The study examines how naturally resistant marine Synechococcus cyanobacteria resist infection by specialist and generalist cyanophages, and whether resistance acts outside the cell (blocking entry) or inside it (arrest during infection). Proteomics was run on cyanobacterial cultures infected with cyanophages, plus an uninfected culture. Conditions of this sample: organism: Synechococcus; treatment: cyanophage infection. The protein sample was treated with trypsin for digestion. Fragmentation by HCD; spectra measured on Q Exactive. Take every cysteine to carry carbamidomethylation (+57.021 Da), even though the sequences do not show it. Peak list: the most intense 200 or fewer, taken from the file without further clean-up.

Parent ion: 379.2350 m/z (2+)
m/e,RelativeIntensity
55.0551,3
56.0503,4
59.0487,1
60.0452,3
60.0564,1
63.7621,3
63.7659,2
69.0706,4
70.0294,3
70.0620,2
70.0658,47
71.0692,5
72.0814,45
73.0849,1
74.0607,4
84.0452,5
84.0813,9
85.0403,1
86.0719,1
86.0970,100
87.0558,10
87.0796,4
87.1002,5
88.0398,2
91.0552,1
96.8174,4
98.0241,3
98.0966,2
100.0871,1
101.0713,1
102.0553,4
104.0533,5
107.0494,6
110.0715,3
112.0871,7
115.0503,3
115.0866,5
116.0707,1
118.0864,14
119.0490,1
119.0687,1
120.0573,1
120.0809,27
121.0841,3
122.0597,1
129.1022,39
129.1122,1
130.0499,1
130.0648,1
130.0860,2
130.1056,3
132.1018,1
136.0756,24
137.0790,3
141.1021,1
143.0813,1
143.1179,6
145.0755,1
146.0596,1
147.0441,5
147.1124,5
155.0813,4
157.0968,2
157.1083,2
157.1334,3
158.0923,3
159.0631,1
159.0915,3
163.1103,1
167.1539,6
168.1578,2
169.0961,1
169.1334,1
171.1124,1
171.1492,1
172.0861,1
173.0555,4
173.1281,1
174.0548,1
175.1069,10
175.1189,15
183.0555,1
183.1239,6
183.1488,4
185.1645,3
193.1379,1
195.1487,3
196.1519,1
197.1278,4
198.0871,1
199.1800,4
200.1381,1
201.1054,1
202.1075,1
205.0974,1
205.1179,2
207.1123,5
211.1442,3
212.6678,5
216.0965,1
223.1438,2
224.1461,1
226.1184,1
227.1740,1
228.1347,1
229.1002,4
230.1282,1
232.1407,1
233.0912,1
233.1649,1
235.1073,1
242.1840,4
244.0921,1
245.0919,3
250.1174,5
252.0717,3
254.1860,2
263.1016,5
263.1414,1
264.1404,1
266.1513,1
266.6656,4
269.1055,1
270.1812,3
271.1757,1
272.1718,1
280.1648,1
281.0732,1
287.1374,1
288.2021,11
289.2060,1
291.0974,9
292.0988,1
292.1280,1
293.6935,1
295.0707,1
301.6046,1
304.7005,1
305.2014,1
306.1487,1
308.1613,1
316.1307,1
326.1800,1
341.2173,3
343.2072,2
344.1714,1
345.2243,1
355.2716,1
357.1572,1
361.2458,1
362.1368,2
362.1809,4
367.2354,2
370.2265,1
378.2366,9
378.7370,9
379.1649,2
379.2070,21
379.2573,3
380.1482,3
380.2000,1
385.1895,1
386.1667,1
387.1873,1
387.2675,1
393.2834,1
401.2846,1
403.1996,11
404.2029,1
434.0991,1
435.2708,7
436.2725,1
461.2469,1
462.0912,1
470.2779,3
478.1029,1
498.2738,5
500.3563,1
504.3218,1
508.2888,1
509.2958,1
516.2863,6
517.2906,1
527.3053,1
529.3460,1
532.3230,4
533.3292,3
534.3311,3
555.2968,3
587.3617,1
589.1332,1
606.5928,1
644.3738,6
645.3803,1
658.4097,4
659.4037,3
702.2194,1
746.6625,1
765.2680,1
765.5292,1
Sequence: IKLPMGV (prob. 0.85)
Modified residues: none
Calculated mass: 756.4568 Da
Precursor mass error: -1.8 ppm
Backbone bonds with an ion: 6 of 6
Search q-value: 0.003
Observed mass: 756.455 Da
Specificity: one end was not made by the enzyme
Order taken from the database: none
Identified fragments: imm. P (70.07), imm. P isotope (71.07), imm. V (72.08), imm. V isotope (73.08), imm. K-NH3 (84.08), imm. L/I (86.10), imm. L/I isotope (87.10), imm. M (104.05), y1 (118.09), y2-H2O (157.10), y2 (175.11), b2 (242.18), y3 (306.15), b3 (355.27), precursor-H2O++ (370.23), y4-H2O (385.19), y4 (403.20), y4 isotope (404.20), internal KLPM (470.28), y5 (516.29), y5 isotope (517.29), y6 (644.37), y6 isotope (645.38)